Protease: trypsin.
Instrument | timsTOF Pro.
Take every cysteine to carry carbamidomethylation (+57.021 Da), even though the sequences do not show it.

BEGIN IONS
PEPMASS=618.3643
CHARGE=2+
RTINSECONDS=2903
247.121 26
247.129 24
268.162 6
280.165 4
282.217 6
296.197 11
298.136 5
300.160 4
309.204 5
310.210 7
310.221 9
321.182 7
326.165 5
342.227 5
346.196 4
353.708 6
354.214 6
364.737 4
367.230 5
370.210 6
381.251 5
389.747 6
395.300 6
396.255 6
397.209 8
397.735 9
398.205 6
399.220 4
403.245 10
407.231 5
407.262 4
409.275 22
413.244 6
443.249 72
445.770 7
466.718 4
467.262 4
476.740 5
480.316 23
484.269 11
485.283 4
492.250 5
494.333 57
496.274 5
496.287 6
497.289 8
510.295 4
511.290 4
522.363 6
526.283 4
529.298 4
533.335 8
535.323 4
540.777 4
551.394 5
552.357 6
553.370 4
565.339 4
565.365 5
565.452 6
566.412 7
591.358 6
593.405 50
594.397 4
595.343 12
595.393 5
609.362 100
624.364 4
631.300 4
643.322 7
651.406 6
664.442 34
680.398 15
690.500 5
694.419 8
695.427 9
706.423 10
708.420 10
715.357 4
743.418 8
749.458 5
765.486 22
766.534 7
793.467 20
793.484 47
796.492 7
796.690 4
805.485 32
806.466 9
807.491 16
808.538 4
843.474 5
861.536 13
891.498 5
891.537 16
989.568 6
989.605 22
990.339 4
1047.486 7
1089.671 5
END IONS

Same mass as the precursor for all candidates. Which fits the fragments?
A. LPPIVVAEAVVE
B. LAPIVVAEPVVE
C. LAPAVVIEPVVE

It is B, LAPIVVAEPVVE.

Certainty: confident, 99%
Labelled peaks: 247.129 [y(2) +VE], 346.196 [y(3) +V], 443.249 [y(4) +P], 643.322 [y(6) +AE], 494.333 [b(5)], 593.405 [b(6) +V], 664.442 [b(7) +A], 793.484 [b(8) +E], 989.605 [b(10) +PV], 765.486 [a(8)], 609.362 [p-H2O(2+)], 296.197 [int. PVV], 310.210 [int. PIV], 381.251 [int. APIV], 397.209 [int. VAEP], 399.220 [int. VVAE], 480.316 [int. PIVVA]